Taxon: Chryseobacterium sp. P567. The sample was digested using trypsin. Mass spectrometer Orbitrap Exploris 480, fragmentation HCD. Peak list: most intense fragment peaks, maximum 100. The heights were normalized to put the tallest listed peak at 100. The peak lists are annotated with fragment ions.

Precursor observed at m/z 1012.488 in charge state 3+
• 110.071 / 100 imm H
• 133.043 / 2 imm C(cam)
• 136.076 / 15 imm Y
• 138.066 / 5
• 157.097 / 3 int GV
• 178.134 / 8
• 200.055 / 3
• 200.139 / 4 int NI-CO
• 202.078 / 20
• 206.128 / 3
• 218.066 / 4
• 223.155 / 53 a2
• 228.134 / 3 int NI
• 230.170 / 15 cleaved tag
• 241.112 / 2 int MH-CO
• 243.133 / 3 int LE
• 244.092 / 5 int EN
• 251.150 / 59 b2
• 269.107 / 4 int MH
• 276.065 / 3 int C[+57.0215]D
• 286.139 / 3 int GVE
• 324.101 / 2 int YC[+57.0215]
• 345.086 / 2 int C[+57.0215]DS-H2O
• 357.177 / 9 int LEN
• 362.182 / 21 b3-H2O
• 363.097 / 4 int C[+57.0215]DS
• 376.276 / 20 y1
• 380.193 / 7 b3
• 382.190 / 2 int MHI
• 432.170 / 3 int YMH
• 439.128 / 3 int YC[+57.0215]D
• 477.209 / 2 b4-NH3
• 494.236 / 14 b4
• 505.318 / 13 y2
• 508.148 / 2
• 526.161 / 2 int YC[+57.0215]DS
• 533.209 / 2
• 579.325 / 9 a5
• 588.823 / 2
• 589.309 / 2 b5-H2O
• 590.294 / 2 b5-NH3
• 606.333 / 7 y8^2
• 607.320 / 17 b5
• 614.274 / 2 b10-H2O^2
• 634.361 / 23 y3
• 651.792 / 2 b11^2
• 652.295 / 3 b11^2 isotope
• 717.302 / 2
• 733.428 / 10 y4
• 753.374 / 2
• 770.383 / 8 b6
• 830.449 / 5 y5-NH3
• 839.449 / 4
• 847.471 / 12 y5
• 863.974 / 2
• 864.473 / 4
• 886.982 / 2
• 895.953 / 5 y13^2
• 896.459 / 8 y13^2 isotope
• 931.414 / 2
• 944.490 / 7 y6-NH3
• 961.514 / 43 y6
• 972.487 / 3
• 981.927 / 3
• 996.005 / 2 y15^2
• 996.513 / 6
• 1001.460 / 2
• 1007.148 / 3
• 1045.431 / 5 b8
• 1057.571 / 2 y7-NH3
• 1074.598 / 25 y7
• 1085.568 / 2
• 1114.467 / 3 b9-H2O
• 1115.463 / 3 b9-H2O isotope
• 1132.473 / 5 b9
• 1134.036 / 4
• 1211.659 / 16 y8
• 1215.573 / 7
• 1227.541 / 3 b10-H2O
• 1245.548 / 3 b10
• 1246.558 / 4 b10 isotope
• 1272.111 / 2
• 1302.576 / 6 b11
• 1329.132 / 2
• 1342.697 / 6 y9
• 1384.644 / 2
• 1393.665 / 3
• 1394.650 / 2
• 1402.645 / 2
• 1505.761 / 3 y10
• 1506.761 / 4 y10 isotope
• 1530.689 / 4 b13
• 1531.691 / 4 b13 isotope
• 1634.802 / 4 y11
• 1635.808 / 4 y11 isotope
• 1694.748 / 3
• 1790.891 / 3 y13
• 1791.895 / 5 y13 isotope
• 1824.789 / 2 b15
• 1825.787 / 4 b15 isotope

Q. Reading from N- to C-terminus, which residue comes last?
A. That is lysine (K).

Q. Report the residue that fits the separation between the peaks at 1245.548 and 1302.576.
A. The gap amounts to 57.028; the matching residue is glycine (G) at residue mass 57.021.

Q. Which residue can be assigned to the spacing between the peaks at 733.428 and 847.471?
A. The residue mass of asparagine (N) is 114.043, which matches the gap of 114.043.

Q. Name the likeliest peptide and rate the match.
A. HLENIYC[+57.0215]DSIGVEYMHINNVEEK[+229.1629]
Match confidence: 0.99

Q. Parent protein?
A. oxoglutarate dehydrogenase (succinyl-transferring) (EU348_07545, A0A411DKZ5, Chryseobacterium indologenes), residues 155 to 177; the same sequence is also encoded elsewhere (other genes: 4).

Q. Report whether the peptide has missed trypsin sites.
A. Zero missed sites.